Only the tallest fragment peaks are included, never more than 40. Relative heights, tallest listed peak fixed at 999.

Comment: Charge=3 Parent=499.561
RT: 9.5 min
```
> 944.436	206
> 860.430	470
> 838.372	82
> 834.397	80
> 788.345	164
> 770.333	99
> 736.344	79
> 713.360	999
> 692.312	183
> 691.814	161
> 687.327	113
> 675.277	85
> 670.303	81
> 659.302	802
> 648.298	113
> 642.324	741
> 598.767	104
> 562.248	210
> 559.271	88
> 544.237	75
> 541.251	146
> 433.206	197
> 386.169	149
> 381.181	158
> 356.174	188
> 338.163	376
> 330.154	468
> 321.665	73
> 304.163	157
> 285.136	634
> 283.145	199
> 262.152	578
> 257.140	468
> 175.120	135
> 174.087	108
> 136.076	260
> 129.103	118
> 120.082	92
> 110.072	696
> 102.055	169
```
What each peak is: imm E 102.06, imm H 110.07, a2 174.09, y1 175.12, y2 304.16, y5^2 330.15, y3 433.21, y9^2 541.25, y4-18 544.24, y4 562.25, y10^2 598.77, y11^2 648.30, y5 659.30, y12^2 691.81, y12^2 isotope 692.31, y6-18 770.33, y6 788.35, b8 838.37, y8 944.44
Best candidate: NSVDHGVEPEEER
Certainty: 99%
Not ruled out: none
Molecular formula: C60H93N19O26
Calculated mass: 1495.6539 Da
Cleavages seen: 11 of 12
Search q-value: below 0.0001
Protein's organism: Nitratidesulfovibrio vulgaris
Stretches of unproven order: G6-V7
Probable co-eluting peptide: HFAPPADSR [z=2] - y2 262.15, b2 285.14, b3 356.17, y6 642.32, y7 713.36, b7 736.34, y8 860.43

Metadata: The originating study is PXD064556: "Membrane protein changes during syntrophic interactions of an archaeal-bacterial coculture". The study covers Nitratidesulfovibrio vulgaris str. Hildenborough and Methanococcus maripaludis S2. Sample details: material: whole cells; medium: CCMA medium, anaerobic, 37 °C; time: stationary phase. Protein cleavage by trypsin. Instrument used: Orbitrap Exploris 480. Fragmentation used: HCD.